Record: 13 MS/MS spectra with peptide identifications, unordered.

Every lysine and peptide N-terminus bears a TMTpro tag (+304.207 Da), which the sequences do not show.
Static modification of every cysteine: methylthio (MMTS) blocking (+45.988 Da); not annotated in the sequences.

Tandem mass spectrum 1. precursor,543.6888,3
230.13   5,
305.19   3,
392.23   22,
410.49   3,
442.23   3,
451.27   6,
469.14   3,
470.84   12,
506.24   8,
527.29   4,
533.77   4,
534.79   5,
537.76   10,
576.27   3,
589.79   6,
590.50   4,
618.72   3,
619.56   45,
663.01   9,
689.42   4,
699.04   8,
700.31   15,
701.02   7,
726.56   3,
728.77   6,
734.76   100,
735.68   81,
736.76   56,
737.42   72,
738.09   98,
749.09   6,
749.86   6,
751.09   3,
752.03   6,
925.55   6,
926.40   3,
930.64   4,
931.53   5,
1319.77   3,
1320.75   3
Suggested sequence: SPSLGKK
Match probability: 0.90
Alternatives: -
Elemental formula: C55[13C]21H132N12[15N]6O19
Calculated mass: 1628.0443 Da
Explained peaks: b1 (392.23), y2^2 (442.23), y1 (451.27), y3^2 (470.84), y4^2 (527.29), precursor-18^3 (537.76), b3 (576.27), b6^2 (589.79), y6^2 (619.56), b4 (689.42)

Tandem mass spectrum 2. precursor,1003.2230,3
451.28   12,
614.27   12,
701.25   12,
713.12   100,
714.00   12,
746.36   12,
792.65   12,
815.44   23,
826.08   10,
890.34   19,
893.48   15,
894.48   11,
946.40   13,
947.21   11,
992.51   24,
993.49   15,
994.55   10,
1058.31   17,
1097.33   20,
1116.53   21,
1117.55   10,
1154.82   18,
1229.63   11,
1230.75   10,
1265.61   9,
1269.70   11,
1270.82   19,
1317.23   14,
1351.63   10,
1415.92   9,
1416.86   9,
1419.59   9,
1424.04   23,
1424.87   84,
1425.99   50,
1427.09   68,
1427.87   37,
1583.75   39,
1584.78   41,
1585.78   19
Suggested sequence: ALEQFVKPEQLDGENSYK
Match probability: 0.99
Alternatives: -
Elemental formula: C117[13C]21H218N26[15N]6O41
Calculated mass: 3006.6484 Da
Explained peaks: y1 (451.28), y2 (614.27), y3 (701.25), b7^2 (713.12), b4 (746.36), y11^2 (792.65), y4 (815.44), b9^2 (826.08), b10^2 (890.34), b5 (893.48), b5 M+1 (894.48), b11^2 (946.40), b6 (992.51), b6 M+1 (993.49), y13^2 (1058.31), b14^2 (1097.33), y7 (1116.53), y7 M+1 (1117.55), y8 (1229.63), y8 M+1 (1230.75), b7 (1424.87), b7 M+1 (1425.99), y11 (1583.75), y11 M+1 (1584.78)

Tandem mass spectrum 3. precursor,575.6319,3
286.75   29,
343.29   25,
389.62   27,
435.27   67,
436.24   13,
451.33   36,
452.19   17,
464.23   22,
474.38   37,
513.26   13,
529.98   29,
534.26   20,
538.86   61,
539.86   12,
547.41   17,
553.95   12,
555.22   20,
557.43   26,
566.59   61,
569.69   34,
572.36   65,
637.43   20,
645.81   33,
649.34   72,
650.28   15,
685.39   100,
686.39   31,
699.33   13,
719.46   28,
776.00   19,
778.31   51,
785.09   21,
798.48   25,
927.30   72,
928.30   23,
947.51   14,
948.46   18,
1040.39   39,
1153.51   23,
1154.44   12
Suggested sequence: TQDECILHFLR
Match probability: 0.99
Alternatives: -
Elemental formula: C69[13C]7H122N18[15N]2O21S2
Calculated mass: 1723.8710 Da
Explained peaks: y4^2 (286.75), y5^2 (343.29), y3 (435.27), y3 M+1 (436.24), b5^2 (464.23), y7^2 (474.38), y8-18^2 (529.98), b2 (534.26), y8^2 (538.86), y4-17 (555.22), precursor-18^3 (569.69), y4 (572.36), b8^2 (645.81), b3 (649.34), b3 M+1 (650.28), y5 (685.39), y5 M+1 (686.39), b9^2 (719.46), b10^2 (776.00), b4 (778.31), y6 (798.48), b5 (927.30), b5 M+1 (928.30), y7 (947.51), b6 (1040.39), b7 (1153.51), b7 M+1 (1154.44)

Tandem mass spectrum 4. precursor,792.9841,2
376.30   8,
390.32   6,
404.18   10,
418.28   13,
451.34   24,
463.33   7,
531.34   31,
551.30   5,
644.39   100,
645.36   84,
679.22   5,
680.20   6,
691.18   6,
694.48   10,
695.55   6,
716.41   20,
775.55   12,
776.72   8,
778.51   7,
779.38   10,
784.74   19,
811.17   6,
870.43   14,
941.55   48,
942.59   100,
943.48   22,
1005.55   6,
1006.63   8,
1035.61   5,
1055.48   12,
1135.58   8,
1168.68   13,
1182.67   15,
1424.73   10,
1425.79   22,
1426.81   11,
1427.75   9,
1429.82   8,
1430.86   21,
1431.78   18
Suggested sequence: VFQVLNEK
Match probability: 0.90
Alternatives: -
Elemental formula: C61[13C]14H123N13[15N]4O19
Calculated mass: 1583.9532 Da
Explained peaks: a1 (376.30), b1 (404.18), y1 (451.34), b2 (551.30), b3 (679.22), y3 (694.48), b4 (778.51), b6 (1005.55)

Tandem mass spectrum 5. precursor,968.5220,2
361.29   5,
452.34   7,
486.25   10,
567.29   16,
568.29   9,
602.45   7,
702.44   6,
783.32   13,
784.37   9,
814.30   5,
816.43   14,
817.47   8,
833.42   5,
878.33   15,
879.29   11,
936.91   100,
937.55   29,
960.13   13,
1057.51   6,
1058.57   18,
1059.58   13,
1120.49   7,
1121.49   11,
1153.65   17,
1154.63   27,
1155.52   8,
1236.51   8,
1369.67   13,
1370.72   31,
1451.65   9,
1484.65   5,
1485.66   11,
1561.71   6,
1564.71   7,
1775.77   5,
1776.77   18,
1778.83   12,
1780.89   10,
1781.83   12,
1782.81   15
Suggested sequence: FDSEPSAVALELPTR
Match probability: 0.90
Alternatives: -
Elemental formula: C80[13C]7H139N19[15N]2O28
Calculated mass: 1935.0274 Da
Explained peaks: b1 (452.34), y4 (486.25), b2 (567.29), b4 (783.32), b8-17 (1120.49), y11 (1153.65), y13 (1369.67), y14 (1484.65)

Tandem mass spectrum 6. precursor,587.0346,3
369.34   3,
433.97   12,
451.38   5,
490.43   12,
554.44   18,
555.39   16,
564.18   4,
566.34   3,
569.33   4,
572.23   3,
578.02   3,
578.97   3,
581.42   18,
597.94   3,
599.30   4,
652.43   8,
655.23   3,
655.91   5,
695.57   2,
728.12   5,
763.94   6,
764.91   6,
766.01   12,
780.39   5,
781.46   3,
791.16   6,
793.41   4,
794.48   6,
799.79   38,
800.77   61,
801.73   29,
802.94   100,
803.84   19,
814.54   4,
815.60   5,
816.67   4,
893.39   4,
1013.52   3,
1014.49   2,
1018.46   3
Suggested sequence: KELQSNK
Match probability: 0.90
Alternatives: -
Elemental formula: C59[13C]21H138N14[15N]6O22
Calculated mass: 1758.0821 Da
Explained peaks: b2^2 (433.97), y1 (451.38), b3^2 (490.43), b4^2 (554.44), precursor-18^3 (581.42), b5^2 (597.94), y3 (652.43), y4 (780.39), y4 M+1 (781.46)

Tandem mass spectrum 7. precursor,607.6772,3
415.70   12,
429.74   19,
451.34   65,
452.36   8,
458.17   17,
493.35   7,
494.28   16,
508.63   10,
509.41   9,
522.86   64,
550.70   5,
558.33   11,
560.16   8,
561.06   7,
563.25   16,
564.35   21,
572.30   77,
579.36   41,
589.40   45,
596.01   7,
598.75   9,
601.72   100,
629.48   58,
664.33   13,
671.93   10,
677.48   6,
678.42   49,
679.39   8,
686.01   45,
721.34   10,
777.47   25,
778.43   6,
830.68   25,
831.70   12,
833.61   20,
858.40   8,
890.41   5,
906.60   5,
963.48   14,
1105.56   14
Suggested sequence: VMEGHGEVNIK
Match probability: 0.99
Alternatives: -
Elemental formula: C67[13C]14H135N17[15N]4O23S
Calculated mass: 1820.0111 Da
Explained peaks: b5^2 or y9^3 (429.74), y1 (451.34), y1 M+1 (452.36), b6^2 (458.17), b7^2 (522.86), y7^2 (550.70), b8-18^2 (563.25), y2 (564.35), b8^2 (572.30), y8^2 (579.36), precursor-18^3 (601.72), b9^2 (629.48), b3 (664.33), y3 (678.42), y3 M+1 (679.39), b10^2 (686.01), b4 (721.34), y4 (777.47), y4 M+1 (778.43), b5 (858.40), y5 (906.60), y6 (963.48)

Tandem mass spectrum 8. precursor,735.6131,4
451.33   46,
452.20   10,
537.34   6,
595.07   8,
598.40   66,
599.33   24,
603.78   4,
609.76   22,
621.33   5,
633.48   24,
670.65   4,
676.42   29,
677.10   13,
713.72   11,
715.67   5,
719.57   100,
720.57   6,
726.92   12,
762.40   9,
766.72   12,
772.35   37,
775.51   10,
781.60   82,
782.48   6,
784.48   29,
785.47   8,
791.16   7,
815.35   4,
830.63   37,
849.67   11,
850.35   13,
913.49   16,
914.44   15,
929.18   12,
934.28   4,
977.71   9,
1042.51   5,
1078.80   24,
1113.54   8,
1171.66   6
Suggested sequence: SQLESHSDQNMHQAEEWFK
Match probability: 0.99
Alternatives: -
Elemental formula: C115[13C]14H193N31[15N]4O41S
Calculated mass: 2938.4165 Da
Explained peaks: y1 (451.33), y1 M+1 (452.20), b7^2 (537.34), b8^2 (595.07), y2 (598.40), y2 M+1 (599.33), b13^3 (609.76), y7^2 (621.33), b3 (633.48), b15^3 (676.42), b16^3 (719.57), y15^3 (726.92), b4 (762.40), b11-18^2 (772.35), b11^2 (781.60), y3 (784.48), y3 M+1 (785.47), b18^3 (830.63), y18^3 or b12^2 (850.35), y4 (913.49), y12^2 (934.28), y13^2 (977.71), y5 (1042.51), b16^2 (1078.80), y6 (1113.54)

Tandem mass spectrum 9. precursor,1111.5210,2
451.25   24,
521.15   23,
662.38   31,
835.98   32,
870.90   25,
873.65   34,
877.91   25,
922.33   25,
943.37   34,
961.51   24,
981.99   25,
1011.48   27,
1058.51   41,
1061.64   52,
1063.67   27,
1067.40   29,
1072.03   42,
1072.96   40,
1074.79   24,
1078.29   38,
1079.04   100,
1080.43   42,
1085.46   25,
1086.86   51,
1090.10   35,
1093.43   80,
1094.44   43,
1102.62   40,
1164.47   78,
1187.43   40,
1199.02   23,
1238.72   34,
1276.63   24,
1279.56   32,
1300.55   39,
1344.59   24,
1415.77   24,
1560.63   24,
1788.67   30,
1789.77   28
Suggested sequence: ESGYSDDEIMELWSTR
Match probability: 0.90
Alternatives: -
Elemental formula: C89[13C]7H145N21[15N]2O35S
Calculated mass: 2221.0170 Da
Explained peaks: b2 (521.15), y5 (662.38), y7 (922.33), b6 (943.37), b7 (1058.51), precursor-18^2 (1102.62), y9 (1164.47), b8 (1187.43), y10 (1279.56), b9 (1300.55), b11 (1560.63), y15 (1788.67), y15 M+1 (1789.77)

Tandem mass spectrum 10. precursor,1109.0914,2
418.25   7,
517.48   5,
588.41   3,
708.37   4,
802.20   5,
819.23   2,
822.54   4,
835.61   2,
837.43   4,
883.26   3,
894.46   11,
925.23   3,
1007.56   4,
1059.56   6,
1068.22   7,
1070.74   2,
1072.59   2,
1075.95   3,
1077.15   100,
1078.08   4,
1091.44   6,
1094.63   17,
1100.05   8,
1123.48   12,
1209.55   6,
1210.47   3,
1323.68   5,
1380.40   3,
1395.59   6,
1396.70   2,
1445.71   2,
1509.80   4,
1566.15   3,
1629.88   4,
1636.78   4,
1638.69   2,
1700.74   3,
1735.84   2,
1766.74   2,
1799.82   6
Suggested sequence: IVASM(+15.99)WDSLGEEQK
Match probability: 0.99
Alternatives: -
Elemental formula: C85[13C]14H159N19[15N]4O31S
Calculated mass: 2216.1644 Da
Explained peaks: b1 (418.25), b2 (517.48), b3 (588.41), y3 (708.37), b5 (822.54), y4 (837.43), y5 (894.46), y6 (1007.56), y7 (1094.63), precursor-18^2 (1100.05), b7 (1123.48), y8 (1209.55), b9 (1323.68), y9 (1395.59), y9 M+1 (1396.70), b11 (1509.80), y11 (1629.88), b12 (1638.69), y12 (1700.74), b13 (1766.74), y13 (1799.82)

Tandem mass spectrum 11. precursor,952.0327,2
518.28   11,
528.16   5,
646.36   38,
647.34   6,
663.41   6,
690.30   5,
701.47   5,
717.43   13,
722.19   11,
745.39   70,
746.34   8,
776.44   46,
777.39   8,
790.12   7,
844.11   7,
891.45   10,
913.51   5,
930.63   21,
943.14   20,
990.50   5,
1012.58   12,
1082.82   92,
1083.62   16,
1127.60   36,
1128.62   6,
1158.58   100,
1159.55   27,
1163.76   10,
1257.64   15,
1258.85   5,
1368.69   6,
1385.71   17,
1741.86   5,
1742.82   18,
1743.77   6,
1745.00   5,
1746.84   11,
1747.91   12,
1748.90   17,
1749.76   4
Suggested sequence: GGVQVPAVDISSSLGGR
Match probability: 0.90
Alternatives: -
Elemental formula: C75[13C]7H140N22[15N]2O27
Calculated mass: 1902.0495 Da
Explained peaks: b3 (518.28), b4 (646.36), b4 M+1 (647.34), y7 (663.41), a5 (717.43), b5 (745.39), b5 M+1 (746.34), y8 (776.44), y8 M+1 (777.39), y9 (891.45), b7 (913.51), precursor-18^2 (943.14), y10 (990.50), b8 (1012.58), b9 (1127.60), b9 M+1 (1128.62), y12 (1158.58), y12 M+1 (1159.55), y13 (1257.64), y14-17 (1368.69), y14 (1385.71)

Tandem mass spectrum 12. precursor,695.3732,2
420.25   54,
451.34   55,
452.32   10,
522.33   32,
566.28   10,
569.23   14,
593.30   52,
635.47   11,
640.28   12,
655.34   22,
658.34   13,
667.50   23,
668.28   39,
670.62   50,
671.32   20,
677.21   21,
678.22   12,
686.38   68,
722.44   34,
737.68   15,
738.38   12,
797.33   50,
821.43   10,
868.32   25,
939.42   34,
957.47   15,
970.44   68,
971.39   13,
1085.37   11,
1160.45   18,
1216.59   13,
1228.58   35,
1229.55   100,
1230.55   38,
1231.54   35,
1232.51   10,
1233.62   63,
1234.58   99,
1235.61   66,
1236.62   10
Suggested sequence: DCVEAAK
Match probability: 0.99
Alternatives: -
Elemental formula: C46[13C]14H102N10[15N]4O18S2
Calculated mass: 1388.7289 Da
Explained peaks: b1 (420.25), y1 (451.34), y1 M+1 (452.32), y2 (522.33), b2 (569.23), y3 (593.30), a3 (640.28), b3 (668.28), precursor-18^2 (686.38), y4 (722.44), b4 (797.33), y5 (821.43), b5 (868.32), b6 (939.42), y6 (970.44), y6 M+1 (971.39)

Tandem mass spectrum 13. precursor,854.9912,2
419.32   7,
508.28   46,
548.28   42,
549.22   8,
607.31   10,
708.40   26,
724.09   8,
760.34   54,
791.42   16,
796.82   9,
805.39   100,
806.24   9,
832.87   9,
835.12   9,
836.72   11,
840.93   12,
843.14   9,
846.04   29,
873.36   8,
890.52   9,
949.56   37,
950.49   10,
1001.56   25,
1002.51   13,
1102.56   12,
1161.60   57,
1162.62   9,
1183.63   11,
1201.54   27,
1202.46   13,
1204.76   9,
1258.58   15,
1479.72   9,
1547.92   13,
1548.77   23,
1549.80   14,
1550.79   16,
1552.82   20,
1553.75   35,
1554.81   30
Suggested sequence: GGEPDLQTVGK
Match probability: 0.99
Alternatives: -
Elemental formula: C62[13C]14H127N15[15N]4O24
Calculated mass: 1707.9652 Da
Explained peaks: b2 (419.32), y2 (508.28), b3 (548.28), b3 M+1 (549.22), y3 (607.31), y4 (708.40), b5 (760.34), precursor-18^2 (846.04), b6 (873.36), y6 (949.56), y6 M+1 (950.49), b7 (1001.56), b7 M+1 (1002.51), b8 (1102.56), y8 (1161.60), y8 M+1 (1162.62), b9-18 (1183.63), b9 (1201.54), b9 M+1 (1202.46), b10 (1258.58)

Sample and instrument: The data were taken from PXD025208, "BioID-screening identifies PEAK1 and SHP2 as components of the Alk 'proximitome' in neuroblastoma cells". Organism(s): Homo sapiens. The study used BioID proximity labelling to identify proteins near the receptor tyrosine kinase ALK in neuroblastoma cells. Cells expressing inducible ALK-BirA* fusions were stimulated with ALKAL ligands with or without the ALK inhibitor lorlatinib. Biotinylated proteins were pulled down and quantified by TMT multiplexing. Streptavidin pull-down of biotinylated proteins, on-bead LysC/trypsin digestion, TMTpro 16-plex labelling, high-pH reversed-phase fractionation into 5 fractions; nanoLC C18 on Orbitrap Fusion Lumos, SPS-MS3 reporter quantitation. Recorded for this sample: strain: neuroblastoma cell line expressing inducible ALK-BirA*; material: cells; extract: streptavidin pull-down of biotinylated proteins. The protein sample was treated with trypsin for digestion. Peptides were fragmented with CID and the spectra were recorded on Orbitrap Fusion Lumos. Fragment masses are of low resolution, good to about 0.5 m/z.